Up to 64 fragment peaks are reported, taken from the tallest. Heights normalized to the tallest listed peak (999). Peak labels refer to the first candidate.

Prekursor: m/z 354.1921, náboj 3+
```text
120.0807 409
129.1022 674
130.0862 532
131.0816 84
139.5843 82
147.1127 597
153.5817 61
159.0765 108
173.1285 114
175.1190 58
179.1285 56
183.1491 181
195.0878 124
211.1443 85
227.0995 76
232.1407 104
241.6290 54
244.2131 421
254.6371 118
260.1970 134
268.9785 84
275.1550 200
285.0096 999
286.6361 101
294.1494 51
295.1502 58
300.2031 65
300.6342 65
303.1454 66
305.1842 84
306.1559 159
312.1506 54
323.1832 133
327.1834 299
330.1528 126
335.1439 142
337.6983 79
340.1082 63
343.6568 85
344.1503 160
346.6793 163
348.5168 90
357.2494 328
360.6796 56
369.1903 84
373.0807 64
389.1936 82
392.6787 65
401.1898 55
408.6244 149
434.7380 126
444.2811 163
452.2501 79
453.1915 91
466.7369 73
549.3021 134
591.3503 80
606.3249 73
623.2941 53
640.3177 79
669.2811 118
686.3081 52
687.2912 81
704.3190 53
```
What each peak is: 147.1127 y1 +K, 260.1970 y2 +L, 357.2494 y3 +P, 179.1285 y3 2+, 444.2811 y4 +S, 591.3503 y5 +F, 466.7369 y8 2+ +GHM[Oxidation], 323.1832 b3 +KGH, 704.3190 b6 +M[Oxidation]FS, 401.1898 b7 2+ +P, 129.1022 y1-H2O, 130.0862 y1-NH3, 434.7380 y8-CH4SO 2+, 306.1559 b3-NH3, 153.5817 b3-NH3 2+, 453.1915 b4-NH3, 227.0995 b4-NH3 2+, 300.6342 b5-NH3 2+, 640.3177 b6-CH4SO, 686.3081 b6-H2O, 687.2912 b6-NH3, 343.6568 b6-H2O 2+, 344.1503 b6-NH3 2+, 392.6787 b7-NH3 2+, 348.5168 prec-NH3 3+, 120.0807 immonium F
ID: KGHM[Oxidation]FSPLK (very strong)
Modifications: oxidation on M4
Chemical formula: C48H77N13O12S
Calculated monoisotopic mass: 1059.5535 Da
Intensity explained: 47%
Bond coverage: 7 of 8
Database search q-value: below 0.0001
Observed mass: 1059.554 Da
Probably co-isolated: TGPFASK, charge 2, m/z 354.19; its peaks: 159.0765 b2, 305.1842 y3, 452.2501 y4, 549.3021 y5, 606.3249 y6

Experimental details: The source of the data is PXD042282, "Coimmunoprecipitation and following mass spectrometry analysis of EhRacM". Sampled organism(s): Entamoeba histolytica HM-1:IMSS. The sample: strain: HM-1:IMSS; material: trophozoites; genotype: empty vector (pEhEx-HA mock); treatment: DSP crosslinking; medium: BIS medium; extract: anti-HA co-immunoprecipitation eluate. Digestion of the proteins employed trypsin. Instrument for these spectra: Orbitrap Fusion Lumos.